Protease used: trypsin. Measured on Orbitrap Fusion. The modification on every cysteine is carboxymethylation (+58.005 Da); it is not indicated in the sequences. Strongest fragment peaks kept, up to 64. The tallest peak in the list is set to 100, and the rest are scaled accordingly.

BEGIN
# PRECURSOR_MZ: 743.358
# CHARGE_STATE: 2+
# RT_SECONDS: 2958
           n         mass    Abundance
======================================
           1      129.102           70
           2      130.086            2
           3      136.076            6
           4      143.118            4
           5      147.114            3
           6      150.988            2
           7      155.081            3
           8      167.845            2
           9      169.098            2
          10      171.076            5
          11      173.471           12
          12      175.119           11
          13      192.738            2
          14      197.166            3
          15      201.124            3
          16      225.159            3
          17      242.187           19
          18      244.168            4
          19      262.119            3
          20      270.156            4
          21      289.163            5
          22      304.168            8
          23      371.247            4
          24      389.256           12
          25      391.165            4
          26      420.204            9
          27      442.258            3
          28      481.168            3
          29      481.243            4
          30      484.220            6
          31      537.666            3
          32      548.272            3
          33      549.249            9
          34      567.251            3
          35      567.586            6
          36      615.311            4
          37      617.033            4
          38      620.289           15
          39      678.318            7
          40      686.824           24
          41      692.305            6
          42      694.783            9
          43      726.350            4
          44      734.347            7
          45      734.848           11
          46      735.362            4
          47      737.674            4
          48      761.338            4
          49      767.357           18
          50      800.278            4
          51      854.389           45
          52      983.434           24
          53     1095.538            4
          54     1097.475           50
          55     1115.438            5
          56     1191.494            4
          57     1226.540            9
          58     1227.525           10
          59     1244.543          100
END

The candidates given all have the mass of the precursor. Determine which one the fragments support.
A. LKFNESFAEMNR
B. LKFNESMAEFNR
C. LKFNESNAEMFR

Result: A, LKFNESFAEMNR. b and y ions matched in the spectrum: 13 for A, 10 for B and 9 for C.

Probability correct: 99%
Fragment matches: y1 175.119, b2-NH3 225.159, b2 242.187, int. FN 262.119, y2 289.163, b3-H2O 371.247, b3 389.256, int. FNE 391.165, y3 420.204, y4 549.249, b5-NH3 615.311, y5 620.289, y11-NH3^2+ 678.318, y11^2+ 686.824, precursor-NH3^2+ 734.848, y6 767.357, y7 854.389, y8 983.434, y9 1097.475, y10-H2O 1226.540, y10-NH3 1227.525, y10 1244.543